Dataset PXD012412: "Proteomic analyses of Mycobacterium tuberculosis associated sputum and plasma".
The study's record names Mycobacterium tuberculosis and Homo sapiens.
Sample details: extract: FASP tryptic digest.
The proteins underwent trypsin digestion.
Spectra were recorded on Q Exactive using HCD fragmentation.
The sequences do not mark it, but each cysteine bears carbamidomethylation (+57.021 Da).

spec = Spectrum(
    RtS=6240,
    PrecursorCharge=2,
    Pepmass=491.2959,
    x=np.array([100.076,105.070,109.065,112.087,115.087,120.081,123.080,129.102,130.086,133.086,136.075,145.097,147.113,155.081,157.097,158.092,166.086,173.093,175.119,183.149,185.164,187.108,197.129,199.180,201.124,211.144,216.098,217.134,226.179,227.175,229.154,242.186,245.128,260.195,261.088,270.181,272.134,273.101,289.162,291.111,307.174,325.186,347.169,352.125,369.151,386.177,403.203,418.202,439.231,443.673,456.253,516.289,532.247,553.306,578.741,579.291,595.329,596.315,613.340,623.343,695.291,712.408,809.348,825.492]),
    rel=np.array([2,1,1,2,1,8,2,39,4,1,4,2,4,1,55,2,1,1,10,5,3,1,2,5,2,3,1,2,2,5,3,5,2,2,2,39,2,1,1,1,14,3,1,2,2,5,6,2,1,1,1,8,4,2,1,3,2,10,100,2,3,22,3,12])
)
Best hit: [Carbamyl]-IIVPLNNR [90%]
Precursor mass error: +0.5 ppm
Intensity explained: 78%
Cleavages seen: 7 of 7
From protein: Immunoglobulin J chain (JCHAIN, P01591)
Taxon: Homo sapiens
Order not fixed by the main ion series: none
Matched peaks: imm R-NH3 at 112.087, a1 at 129.102, b1 at 157.097, y1-NH3 at 158.092, y1 at 175.119, int PL-CO at 183.149, int VP at 197.129, int PL at 211.144, a2 at 242.186, b2 at 270.181, y2-NH3 at 272.134, y2 at 289.162, y5(2+) at 307.174, int PLN at 325.186, y3-NH3 at 386.177, y3 at 403.203, int PLNN at 439.231, y4 at 516.289, y5-NH3 at 596.315, y5 at 613.340, y6 at 712.408, y7 at 825.492